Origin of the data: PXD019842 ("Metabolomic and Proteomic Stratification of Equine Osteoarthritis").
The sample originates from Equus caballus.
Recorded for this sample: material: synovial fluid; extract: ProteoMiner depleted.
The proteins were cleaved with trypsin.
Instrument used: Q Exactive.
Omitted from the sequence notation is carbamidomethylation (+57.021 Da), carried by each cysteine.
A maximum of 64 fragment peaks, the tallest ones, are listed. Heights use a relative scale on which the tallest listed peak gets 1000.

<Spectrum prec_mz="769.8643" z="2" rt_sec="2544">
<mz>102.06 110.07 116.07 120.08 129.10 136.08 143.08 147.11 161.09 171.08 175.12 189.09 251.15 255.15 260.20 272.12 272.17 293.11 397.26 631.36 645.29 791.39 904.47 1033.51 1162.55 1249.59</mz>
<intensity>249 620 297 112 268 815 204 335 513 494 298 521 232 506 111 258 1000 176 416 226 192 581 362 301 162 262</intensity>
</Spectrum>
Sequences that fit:
- TSTSEEICSFHLK | 0.99
Modifications: only the fixed ones; Molecular formula: C65H103N17O24S; Calculated mass: 1537.7083 Da; Backbone bonds with an ion: 10 of 12; Organism: Equus caballus; Observed mass: 1537.714 Da; Order taken from the database: T1-S2, S9-F10
Fragment ions:
  147.11 y1
  260.20 y2
  397.26 y3
  631.36 y5
  791.39 y6
  904.47 y7
  1033.51 y8
  1162.55 y9
  1249.59 y10
  189.09 b2
  129.10 y1-18
  171.08 b2-18
  272.12 b3-18
  161.09 a2
  251.15 internal HL
  102.06 imm. E
  110.07 imm. H
  120.08 imm. F